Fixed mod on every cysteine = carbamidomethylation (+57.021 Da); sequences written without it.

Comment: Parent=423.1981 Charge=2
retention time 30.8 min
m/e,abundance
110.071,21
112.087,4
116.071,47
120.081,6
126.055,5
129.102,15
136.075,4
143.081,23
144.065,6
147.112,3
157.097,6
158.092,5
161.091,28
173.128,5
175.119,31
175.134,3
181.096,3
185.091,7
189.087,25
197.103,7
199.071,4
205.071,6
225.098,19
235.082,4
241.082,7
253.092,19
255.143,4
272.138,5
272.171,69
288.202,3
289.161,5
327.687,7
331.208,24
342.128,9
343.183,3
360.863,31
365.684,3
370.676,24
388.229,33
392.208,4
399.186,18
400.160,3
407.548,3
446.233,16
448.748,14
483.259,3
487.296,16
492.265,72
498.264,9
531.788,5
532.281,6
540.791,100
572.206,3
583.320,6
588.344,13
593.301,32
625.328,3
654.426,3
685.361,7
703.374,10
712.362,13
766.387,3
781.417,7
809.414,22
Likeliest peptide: (+27.99)-SHFDGVR, more likely than not, 65% or S(+27.99)HFDGVR, less likely, 25%
Neutral mass: 844.382 Da
Peak labels, assuming the first:
593.301  y5
175.119  y1
331.208  y3
110.071  imm(H)
253.092  b2
225.098  a2
446.233  y4
120.081  imm(F)
158.092  y1-NH3
235.082  b2-H2O
112.087  imm(R-NH3)
400.160  b3
572.206  b5
365.684  y6++

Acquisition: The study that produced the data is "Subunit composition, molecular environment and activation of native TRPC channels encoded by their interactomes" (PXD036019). The study covers Mus musculus and Rattus norvegicus. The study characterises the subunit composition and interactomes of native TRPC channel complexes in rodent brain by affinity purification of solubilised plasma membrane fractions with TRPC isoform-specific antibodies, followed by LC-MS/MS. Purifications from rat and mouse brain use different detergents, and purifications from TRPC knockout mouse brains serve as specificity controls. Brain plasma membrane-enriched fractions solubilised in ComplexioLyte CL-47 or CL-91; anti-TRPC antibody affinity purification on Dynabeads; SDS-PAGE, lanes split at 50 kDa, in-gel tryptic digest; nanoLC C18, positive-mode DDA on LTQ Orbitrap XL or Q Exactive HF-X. The sample: material: brain plasma membrane-enriched fraction; genotype: TRPC1 knockout; treatment: affinity purification with anti-TRPC1 antibodies (1A+1B); extract: solubilised in ComplexioLyte CL-91. The digestion used trypsin.